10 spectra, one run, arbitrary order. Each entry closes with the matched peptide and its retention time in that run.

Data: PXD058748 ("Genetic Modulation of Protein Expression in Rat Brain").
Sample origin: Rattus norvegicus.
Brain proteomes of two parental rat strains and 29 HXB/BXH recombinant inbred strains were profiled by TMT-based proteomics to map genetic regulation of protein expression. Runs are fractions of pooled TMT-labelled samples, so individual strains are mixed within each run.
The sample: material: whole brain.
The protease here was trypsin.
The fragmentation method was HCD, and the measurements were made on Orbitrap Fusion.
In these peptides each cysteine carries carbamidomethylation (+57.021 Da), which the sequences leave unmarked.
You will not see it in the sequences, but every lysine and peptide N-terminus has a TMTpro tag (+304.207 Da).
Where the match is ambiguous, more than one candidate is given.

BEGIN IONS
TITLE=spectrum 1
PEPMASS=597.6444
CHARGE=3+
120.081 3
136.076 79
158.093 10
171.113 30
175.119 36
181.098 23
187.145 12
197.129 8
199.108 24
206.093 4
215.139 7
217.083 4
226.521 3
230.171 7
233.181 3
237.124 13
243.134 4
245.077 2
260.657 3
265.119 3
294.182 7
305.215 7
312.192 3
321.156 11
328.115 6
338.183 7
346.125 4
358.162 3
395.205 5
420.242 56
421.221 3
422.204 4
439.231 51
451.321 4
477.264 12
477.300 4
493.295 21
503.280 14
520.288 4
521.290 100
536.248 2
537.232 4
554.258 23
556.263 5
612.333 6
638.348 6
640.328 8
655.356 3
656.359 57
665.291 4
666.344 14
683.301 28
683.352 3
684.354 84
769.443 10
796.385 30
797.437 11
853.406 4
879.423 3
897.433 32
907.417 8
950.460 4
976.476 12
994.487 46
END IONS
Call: DTYIPTIEDTYR
Posterior probability: 99%
Matched peaks:
* 175.12 = y1
* 338.18 = y2
* 439.23 = y3
* 554.26 = y4
* 683.30 = y5
* 796.39 = y6
* 897.43 = y7
* 994.49 = y8
* 420.24 = b1
* 521.29 = b2
* 684.35 = b3
* 797.44 = b4
* 158.09 = y1-NH3
* 321.16 = y2-NH3
* 421.22 = y3-H2O
* 422.20 = y3-NH3
* 536.25 = y4-H2O
* 537.23 = y4-NH3
* 665.29 = y5-H2O
* 879.42 = y7-H2O
* 976.48 = y8-H2O
* 503.28 = b2-H2O
* 666.34 = b3-H2O
* 493.30 = a2
* 656.36 = a3
* 769.44 = a4
* 171.11 = internal PT-CO
* 181.10 = internal PT-H2O
* 187.15 = internal TI-CO
* 197.13 = internal TI-H2O
* 199.11 = internal PT
* 215.14 = internal TI
* 217.08 = internal DT
* 237.12 = internal TY-CO
* 243.13 = internal IE
* 245.08 = internal ED
* 265.12 = internal TY
* 294.18 = internal IPT-H2O
* 312.19 = internal IPT
* 328.12 = internal EDT-H2O
* 346.13 = internal EDT
* 358.16 = internal IED
* 556.26 = internal PTIED
* 136.08 = immonium Y
* 305.22 = tag ion
tR = 99.6 min

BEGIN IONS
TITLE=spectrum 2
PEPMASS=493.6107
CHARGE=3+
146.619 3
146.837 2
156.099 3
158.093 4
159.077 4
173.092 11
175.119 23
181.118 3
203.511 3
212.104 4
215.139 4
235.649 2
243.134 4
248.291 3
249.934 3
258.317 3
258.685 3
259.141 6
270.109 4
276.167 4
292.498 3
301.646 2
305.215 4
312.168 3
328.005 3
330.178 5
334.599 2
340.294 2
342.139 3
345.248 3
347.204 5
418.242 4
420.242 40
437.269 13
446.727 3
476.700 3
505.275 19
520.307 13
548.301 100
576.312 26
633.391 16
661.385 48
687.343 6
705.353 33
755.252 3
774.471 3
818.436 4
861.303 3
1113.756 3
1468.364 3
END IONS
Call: DQLLEASAATR
Posterior probability: 99%
Matched peaks:
* 175.12 = y1
* 276.17 = y2
* 347.20 = y3
* 418.24 = y4
* 505.28 = y5
* 576.31 = y6
* 705.35 = y7
* 818.44 = y8
* 420.24 = b1
* 548.30 = b2
* 661.39 = b3
* 774.47 = b4
* 158.09 = y1-NH3
* 259.14 = y2-NH3
* 330.18 = y3-NH3
* 687.34 = y7-H2O
* 520.31 = a2
* 633.39 = a3
* 159.08 = internal AS
* 173.09 = internal AT
* 215.14 = internal LE-CO
* 243.13 = internal LE
* 305.22 = tag ion
tR = 78.9 min

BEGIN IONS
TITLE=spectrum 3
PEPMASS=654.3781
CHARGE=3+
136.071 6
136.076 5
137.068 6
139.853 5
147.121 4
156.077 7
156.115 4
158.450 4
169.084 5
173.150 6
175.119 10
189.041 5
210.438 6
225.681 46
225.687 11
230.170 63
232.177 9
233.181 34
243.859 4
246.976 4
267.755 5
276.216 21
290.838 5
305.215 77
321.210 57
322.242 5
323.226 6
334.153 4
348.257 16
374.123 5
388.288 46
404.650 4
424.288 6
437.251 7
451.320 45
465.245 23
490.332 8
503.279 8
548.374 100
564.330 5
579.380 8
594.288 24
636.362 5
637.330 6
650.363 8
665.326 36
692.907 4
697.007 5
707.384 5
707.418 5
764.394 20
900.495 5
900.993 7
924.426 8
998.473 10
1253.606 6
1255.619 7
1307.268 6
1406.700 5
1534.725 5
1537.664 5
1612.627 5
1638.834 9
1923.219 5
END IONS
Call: CEAVCGKPK
Posterior probability: 99%
Matched peaks:
* 451.32 = y1
* 548.37 = y2
* 465.25 = b1
* 594.29 = b2
* 665.33 = b3
* 764.39 = b4
* 924.43 = b5
* 707.38 = b7^2+
* 437.25 = a1
* 637.33 = a3
* 650.36 = internal CGK
* 305.22 = tag ion
tR = 62.5 min

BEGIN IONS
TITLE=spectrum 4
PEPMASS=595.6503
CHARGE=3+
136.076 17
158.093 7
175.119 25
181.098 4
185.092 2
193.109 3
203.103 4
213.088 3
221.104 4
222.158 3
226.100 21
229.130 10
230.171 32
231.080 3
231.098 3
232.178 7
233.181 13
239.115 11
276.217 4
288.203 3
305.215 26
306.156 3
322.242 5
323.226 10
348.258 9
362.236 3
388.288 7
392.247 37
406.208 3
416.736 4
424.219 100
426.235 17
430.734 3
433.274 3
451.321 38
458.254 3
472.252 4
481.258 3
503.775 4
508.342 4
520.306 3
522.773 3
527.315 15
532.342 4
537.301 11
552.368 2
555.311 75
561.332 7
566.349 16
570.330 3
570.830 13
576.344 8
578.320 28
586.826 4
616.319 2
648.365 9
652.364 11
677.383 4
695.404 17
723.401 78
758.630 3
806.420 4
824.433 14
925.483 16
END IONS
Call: SYPAHTEEDK
Posterior probability: 99%
Matched peaks:
* 451.32 = y1
* 566.35 = y2
* 824.43 = y4
* 925.48 = y5
* 392.25 = b1
* 555.31 = b2
* 652.36 = b3
* 723.40 = b4
* 430.73 = b5^2+
* 481.26 = b6^2+
* 677.38 = y3-H2O
* 806.42 = y4-H2O
* 522.77 = y6-H2O^2+
* 537.30 = b2-H2O
* 472.25 = b6-H2O^2+
* 527.32 = a2
* 695.40 = a4
* 203.10 = internal TE-CO
* 213.09 = internal TE-H2O
* 221.10 = internal HT-H2O
* 231.10 = internal TE
* 239.12 = internal HT
* 306.16 = internal PAH
* 136.08 = immonium Y
* 305.22 = tag ion
tR = 43.8 min

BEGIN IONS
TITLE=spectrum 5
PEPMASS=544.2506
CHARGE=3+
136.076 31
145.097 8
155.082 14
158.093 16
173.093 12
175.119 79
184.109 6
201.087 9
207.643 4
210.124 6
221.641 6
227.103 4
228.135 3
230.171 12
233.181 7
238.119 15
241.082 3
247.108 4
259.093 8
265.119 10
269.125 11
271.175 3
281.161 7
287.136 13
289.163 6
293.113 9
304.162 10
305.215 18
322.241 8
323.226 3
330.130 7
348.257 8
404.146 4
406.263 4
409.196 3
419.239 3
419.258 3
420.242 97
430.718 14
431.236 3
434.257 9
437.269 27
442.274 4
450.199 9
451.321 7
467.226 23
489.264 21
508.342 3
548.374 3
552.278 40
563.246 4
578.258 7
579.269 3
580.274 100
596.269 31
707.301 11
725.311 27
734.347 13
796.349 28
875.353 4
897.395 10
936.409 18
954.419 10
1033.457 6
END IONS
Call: DCPGTAEEYER
Posterior probability: 99%
Matched peaks:
* 175.12 = y1
* 304.16 = y2
* 467.23 = y3
* 596.27 = y4
* 725.31 = y5
* 796.35 = y6
* 897.40 = y7
* 954.42 = y8
* 420.24 = b1
* 580.27 = b2
* 734.35 = b4
* 158.09 = y1-NH3
* 287.14 = y2-NH3
* 450.20 = y3-NH3
* 578.26 = y4-H2O
* 707.30 = y5-H2O
* 936.41 = y8-H2O
* 1033.46 = y9-H2O
* 552.28 = a2
* 145.10 = internal TA-CO
* 155.08 = internal PG
* 173.09 = internal TA
* 201.09 = internal AE
* 241.08 = internal EE-H2O
* 259.09 = internal EE
* 265.12 = internal EY-CO
* 293.11 = internal EY
* 330.13 = internal AEE
* 136.08 = immonium Y
* 305.22 = tag ion
tR = 42.3 min

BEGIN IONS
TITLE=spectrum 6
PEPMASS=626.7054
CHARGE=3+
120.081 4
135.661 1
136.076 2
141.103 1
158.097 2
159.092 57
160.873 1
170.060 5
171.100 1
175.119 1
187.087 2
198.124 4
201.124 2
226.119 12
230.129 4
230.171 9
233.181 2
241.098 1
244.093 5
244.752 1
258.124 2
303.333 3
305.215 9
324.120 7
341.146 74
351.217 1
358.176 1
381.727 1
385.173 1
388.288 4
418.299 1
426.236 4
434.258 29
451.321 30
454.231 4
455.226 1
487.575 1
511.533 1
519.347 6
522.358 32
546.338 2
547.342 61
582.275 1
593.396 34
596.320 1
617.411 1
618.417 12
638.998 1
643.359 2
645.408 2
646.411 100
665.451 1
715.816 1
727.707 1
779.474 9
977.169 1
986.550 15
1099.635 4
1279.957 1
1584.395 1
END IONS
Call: ELVPQDLWAAK
Posterior probability: 99%
Matched peaks:
* 451.32 = y1
* 522.36 = y2
* 593.40 = y3
* 779.47 = y4
* 434.26 = b1
* 547.34 = b2
* 646.41 = b3
* 986.55 = b6
* 1099.64 = b7
* 381.73 = y4-NH3^2+
* 519.35 = a2
* 618.42 = a3
* 198.12 = internal PQ-CO
* 226.12 = internal PQ
* 230.13 = internal WA-CO
* 244.09 = internal QD
* 258.12 = internal WA
* 341.15 = internal PQD
* 454.23 = internal PQDL
* 159.09 = immonium W
* 305.22 = tag ion
tR = 106.5 min

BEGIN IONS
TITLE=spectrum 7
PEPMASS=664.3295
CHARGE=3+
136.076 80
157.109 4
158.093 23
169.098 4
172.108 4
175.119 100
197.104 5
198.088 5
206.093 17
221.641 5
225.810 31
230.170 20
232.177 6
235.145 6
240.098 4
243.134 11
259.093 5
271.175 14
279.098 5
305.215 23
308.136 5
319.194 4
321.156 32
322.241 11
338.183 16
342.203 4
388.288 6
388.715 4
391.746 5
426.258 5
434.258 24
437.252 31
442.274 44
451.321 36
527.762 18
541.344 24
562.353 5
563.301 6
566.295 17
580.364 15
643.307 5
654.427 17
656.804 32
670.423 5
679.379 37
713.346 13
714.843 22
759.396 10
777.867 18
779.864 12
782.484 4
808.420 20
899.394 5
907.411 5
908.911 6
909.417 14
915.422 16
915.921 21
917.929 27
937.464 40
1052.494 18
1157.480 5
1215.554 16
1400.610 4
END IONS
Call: EEGRYDEEIEVYR
Posterior probability: 99%
Matched peaks:
* 175.12 = y1
* 338.18 = y2
* 437.25 = y3
* 566.30 = y4
* 679.38 = y5
* 808.42 = y6
* 937.46 = y7
* 1052.49 = y8
* 1215.55 = y9
* 714.84 = y11^2+
* 434.26 = b1
* 563.30 = b2
* 388.72 = b4^2+
* 527.76 = b6^2+
* 656.80 = b8^2+
* 713.35 = b9^2+
* 777.87 = b10^2+
* 157.11 = y1-H2O
* 158.09 = y1-NH3
* 321.16 = y2-NH3
* 759.40 = b4-NH3
* 243.13 = internal EI
* 259.09 = internal EE
* 279.10 = internal YD
* 342.20 = internal IEV
* 136.08 = immonium Y
* 305.22 = tag ion
tR = 73.4 min

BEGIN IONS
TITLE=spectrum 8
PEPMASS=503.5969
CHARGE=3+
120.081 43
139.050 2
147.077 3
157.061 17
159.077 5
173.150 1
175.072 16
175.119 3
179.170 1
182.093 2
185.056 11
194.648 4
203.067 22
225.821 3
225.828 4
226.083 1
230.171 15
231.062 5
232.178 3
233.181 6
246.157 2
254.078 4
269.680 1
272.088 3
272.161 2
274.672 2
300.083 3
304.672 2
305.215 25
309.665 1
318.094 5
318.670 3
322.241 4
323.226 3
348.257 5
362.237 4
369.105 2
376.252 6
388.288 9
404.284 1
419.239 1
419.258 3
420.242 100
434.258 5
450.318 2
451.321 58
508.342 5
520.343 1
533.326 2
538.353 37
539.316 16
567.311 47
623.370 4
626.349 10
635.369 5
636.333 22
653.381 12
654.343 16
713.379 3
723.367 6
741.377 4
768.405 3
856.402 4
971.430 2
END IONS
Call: DFSSDDSK
Posterior probability: 99%
Matched peaks:
* 451.32 = y1
* 538.35 = y2
* 269.68 = y2^2+
* 653.38 = y3
* 768.41 = y4
* 420.24 = b1
* 567.31 = b2
* 654.34 = b3
* 741.38 = b4
* 856.40 = b5
* 971.43 = b6
* 520.34 = y2-H2O
* 635.37 = y3-H2O
* 636.33 = b3-H2O
* 723.37 = b4-H2O
* 539.32 = a2
* 626.35 = a3
* 713.38 = a4
* 147.08 = internal SS-CO
* 157.06 = internal SS-H2O
* 175.07 = internal SS
* 185.06 = internal SD-H2O
* 203.07 = internal SD
* 231.06 = internal DD
* 300.08 = internal SDD-H2O
* 318.09 = internal SDD
* 120.08 = immonium F
* 305.22 = tag ion
tR = 59.8 min

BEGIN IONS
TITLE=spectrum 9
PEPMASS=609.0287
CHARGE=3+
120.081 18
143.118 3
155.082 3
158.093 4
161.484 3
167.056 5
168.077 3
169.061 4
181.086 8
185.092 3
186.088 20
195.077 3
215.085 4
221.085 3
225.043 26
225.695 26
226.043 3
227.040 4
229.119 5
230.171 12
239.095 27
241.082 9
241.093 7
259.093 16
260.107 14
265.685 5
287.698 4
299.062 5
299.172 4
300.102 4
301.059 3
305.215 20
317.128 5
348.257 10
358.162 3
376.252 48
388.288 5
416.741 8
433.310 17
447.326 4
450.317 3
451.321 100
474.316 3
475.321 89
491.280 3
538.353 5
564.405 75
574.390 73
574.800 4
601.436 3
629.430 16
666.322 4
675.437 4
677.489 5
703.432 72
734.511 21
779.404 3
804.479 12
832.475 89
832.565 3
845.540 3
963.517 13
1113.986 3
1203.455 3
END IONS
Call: AVVEEMQGLLK
Posterior probability: 99%
Matched peaks:
* 451.32 = y1
* 564.41 = y2
* 677.49 = y3
* 734.51 = y4
* 376.25 = b1
* 475.32 = b2
* 574.39 = b3
* 703.43 = b4
* 832.48 = b5
* 963.52 = b6
* 433.31 = y1-H2O
* 845.54 = y5-NH3
* 348.26 = a1
* 447.33 = a2
* 675.44 = a4
* 804.48 = a5
* 158.09 = internal QG-CO
* 186.09 = internal QG
* 229.12 = internal VE
* 241.08 = internal EE-H2O
* 259.09 = internal EE
* 260.11 = internal MQ
* 299.17 = internal QGL
* 317.13 = internal MQG
* 358.16 = internal VEE
* 305.22 = tag ion
tR = 108.2 min

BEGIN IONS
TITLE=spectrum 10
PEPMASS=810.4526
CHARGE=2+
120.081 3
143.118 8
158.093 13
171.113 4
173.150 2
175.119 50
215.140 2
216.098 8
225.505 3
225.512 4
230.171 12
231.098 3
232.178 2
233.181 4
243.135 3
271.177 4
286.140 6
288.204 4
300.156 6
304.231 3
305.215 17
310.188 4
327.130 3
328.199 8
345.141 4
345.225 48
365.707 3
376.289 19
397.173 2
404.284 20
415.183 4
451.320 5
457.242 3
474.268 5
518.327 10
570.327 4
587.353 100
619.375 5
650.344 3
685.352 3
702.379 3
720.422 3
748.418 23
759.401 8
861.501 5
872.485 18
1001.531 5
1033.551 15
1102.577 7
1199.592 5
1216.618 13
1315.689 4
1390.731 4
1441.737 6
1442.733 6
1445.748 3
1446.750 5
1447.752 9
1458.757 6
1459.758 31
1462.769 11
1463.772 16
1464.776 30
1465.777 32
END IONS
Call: VNTEIGDLEGLR
Posterior probability: 99%
Matched peaks:
* 175.12 = y1
* 288.20 = y2
* 345.23 = y3
* 474.27 = y4
* 587.35 = y5
* 702.38 = y6
* 759.40 = y7
* 872.49 = y8
* 1001.53 = y9
* 1102.58 = y10
* 1216.62 = y11
* 404.28 = b1
* 518.33 = b2
* 619.38 = b3
* 748.42 = b4
* 861.50 = b5
* 1033.55 = b7
* 158.09 = y1-NH3
* 271.18 = y2-NH3
* 328.20 = y3-NH3
* 457.24 = y4-NH3
* 570.33 = y5-NH3
* 685.35 = y6-NH3
* 1199.59 = y11-NH3
* 376.29 = a1
* 720.42 = a4
* 143.12 = internal IG-CO
* 171.11 = internal IG
* 215.14 = internal EI-CO
* 216.10 = internal NT
* 231.10 = internal TE
* 243.14 = internal EI
* 286.14 = internal IGD
* 300.16 = internal EIG
* 327.13 = internal NTE-H2O
* 345.14 = internal NTE
* 415.18 = internal EIGD
* 305.22 = tag ion
tR = 101.0 min